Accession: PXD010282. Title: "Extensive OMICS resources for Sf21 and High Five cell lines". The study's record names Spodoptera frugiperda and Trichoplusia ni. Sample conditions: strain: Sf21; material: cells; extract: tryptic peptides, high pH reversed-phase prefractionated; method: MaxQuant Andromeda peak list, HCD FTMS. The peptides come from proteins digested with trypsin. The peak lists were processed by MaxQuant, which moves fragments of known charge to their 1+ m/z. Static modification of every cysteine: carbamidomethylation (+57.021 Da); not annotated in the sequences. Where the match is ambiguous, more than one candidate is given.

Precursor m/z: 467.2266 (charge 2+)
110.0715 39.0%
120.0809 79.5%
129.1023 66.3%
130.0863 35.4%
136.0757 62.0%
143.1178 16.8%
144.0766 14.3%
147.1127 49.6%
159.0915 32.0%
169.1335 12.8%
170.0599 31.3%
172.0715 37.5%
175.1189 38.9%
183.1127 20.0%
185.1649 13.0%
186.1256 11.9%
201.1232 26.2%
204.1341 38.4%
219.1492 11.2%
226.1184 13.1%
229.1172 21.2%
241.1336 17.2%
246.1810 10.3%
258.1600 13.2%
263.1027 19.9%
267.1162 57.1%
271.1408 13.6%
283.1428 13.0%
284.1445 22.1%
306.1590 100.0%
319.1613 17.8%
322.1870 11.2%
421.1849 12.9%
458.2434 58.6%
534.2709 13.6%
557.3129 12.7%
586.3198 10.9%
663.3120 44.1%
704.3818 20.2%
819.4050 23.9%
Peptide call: NGVEIDMR, 0.99
Modifications: none | Calculated mass: 932.4386 Da | Explained intensity: 26% | Bond coverage: 7 of 7 | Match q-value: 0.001 | Measured neutral mass: 932.439 Da | Order not shown by the fragments: none
Fragment annotation: 144.0766 = a2 | 172.0715 = b2 | 175.1189 = y1 | 271.1408 = b3 | 306.1590 = y2 | 421.1849 = y3 | 534.2709 = y4 | 663.3120 = y5 | 819.4050 = y7